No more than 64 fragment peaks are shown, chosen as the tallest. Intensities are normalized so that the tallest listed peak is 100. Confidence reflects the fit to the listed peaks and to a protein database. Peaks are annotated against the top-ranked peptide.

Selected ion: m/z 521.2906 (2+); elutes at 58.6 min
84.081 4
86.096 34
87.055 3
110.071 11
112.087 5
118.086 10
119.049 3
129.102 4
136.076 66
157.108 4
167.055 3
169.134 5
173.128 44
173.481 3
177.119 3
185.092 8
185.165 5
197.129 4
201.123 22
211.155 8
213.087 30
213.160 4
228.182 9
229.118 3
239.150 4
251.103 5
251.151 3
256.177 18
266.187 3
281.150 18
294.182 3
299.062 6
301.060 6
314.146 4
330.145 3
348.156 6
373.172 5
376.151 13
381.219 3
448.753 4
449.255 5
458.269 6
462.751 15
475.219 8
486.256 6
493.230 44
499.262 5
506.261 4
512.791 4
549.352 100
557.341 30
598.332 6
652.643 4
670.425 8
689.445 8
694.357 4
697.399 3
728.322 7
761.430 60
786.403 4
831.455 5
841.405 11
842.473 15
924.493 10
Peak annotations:
  118.086 y(1)+
  281.150 y(2)+
  493.230 y(4)+
  786.403 y(7)+
  256.177 b(2)+
  549.352 b(5)+
  761.430 b(7)+
  381.219 b(7)++
  924.493 b(8)+
  462.751 b(8)++
  475.219 y(4)-H2O+
  239.150 b(2)-NH3+
  228.182 a(2)+
  169.134 int(VP-CO)
  185.092 int(PD-CO)
  197.129 int(VP)
  213.087 int(PD)
  294.182 int(VPP)
  376.151 int(PDY)
  506.261 int(PPVPD)
  112.087 imm(R-NH3)
  136.076 imm(Y)
Peptide: RVPPVPDYV
Probability correct: 99%
PTMs: none | Calculated monoisotopic mass: 1040.5655 Da | Matched intensity: 58% | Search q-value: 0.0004 | Source protein: U5 small nuclear ribonucleoprotein TSSC4 (TSSC4, Q9Y5U2) | Residues: 148-156 | Taxon: Homo sapiens
Looks chimeric with: SLGDIPVSRV [z=2] - b(2)+ 201.123, b(4)+ 373.172, b(5)+ 486.256, y(5)+ 557.341, y(6)+ 670.425, y(8)+ 842.473

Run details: Species: Homo sapiens. The sample: run type: fraction series; strain: SK-N-MC expressing HLA-A*02:01; material: cells; health: Ewing sarcoma; treatment: interferon gamma; dose: 100 IU/mL; time: 24 h; extract: HLA class I peptides (bb7.2 immunoprecipitation); fraction: 8. The samples were not digested with a protease. Which instrument and fragmentation? Orbitrap Fusion and HCD.